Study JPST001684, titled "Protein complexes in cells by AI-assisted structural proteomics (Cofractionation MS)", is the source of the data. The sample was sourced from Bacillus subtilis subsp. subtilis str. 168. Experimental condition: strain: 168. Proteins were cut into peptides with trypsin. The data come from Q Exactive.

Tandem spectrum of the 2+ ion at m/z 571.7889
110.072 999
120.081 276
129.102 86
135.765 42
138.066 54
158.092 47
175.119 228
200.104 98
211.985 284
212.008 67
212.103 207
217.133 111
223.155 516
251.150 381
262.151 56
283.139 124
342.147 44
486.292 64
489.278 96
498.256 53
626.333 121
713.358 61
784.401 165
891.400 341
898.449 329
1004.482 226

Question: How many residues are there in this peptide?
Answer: Its length is 10 residues.

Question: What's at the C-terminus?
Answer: Arginine (R).

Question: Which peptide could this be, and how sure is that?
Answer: FPNASHNLSR
Assignment confidence: high, 99%
Also possible: none close

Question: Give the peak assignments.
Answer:
* 110.072 = imm. H
* 120.081 = imm. F
* 158.092 = y1-NH3+
* 175.119 = y1+
* 212.103 = int(PN)
* 217.133 = a2+
* 262.151 = y2+
* 283.139 = int(PNA)
* 342.147 = b3-NH3+
* 489.278 = y4+
* 498.256 = y9++
* 626.333 = y5+
* 784.401 = y7+
* 898.449 = y8+

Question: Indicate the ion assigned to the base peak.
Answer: m/z 110.072 is assigned as imm. H, that is, the immonium ion of histidine.

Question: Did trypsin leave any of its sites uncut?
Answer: No, none.